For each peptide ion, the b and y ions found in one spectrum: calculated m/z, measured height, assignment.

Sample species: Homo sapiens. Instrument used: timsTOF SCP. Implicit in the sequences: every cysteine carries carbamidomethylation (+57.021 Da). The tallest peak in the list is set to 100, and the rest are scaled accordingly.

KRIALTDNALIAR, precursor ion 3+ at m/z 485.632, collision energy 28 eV
246.156 <28> <y_2>
285.203 <23> <b_2>
291.708 <37> <b_5²⁺>
342.232 <23> <b_6²⁺>
359.240 <100> <y_3>
398.287 <31> <b_3>
399.745 <21> <b_7²⁺>
456.767 <24> <b_8²⁺>
469.325 <29> <b_4>
472.324 <48> <y_4>
492.285 <37> <b_9²⁺>
493.785 <35> <y_9²⁺>
543.361 <25> <y_5>
582.409 <42> <b_5>
605.369 <27> <b_11²⁺>
657.404 <56> <y_6>
683.456 <19> <b_6>
772.431 <11> <y_7>
798.483 <27> <b_7>
873.479 <16> <y_8>
912.526 <18> <b_8>
983.563 <21> <b_9>

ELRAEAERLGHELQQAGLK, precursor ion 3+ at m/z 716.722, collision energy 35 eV
260.197 <17> <y_2>
317.218 <42> <y_3>
388.255 <37> <y_4>
399.235 <37> <b_3>
563.304 <19> <b_10²⁺>
599.315 <52> <b_5>
644.373 <14> <y_6>
670.352 <41> <b_6>
696.355 <57> <b_12²⁺>
752.897 <13> <b_13²⁺>
799.394 <35> <b_7>
816.926 <100> <b_14²⁺>
880.956 <22> <b_15²⁺>
916.474 <65> <b_16²⁺>
944.985 <62> <b_17²⁺>
1001.527 <44> <b_18²⁺>
1349.765 <5> <y_12>

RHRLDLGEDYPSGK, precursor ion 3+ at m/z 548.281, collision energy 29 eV
282.180 <7> <b_4²⁺>
291.166 <13> <y_3>
339.693 <31> <b_5²⁺>
388.219 <19> <y_4>
396.235 <21> <b_6²⁺>
424.746 <8> <b_7²⁺>
489.267 <14> <b_8²⁺>
546.781 <100> <b_9²⁺>
551.282 <46> <y_5>
563.352 <12> <b_4>
628.313 <61> <b_10²⁺>
666.309 <8> <y_6>
675.338 <12> <y_12²⁺>
676.839 <11> <b_11²⁺>
678.379 <14> <b_5>
720.355 <15> <b_12²⁺>
748.866 <11> <b_13²⁺>
795.352 <13> <y_7>
852.373 <14> <y_8>
965.457 <10> <y_9>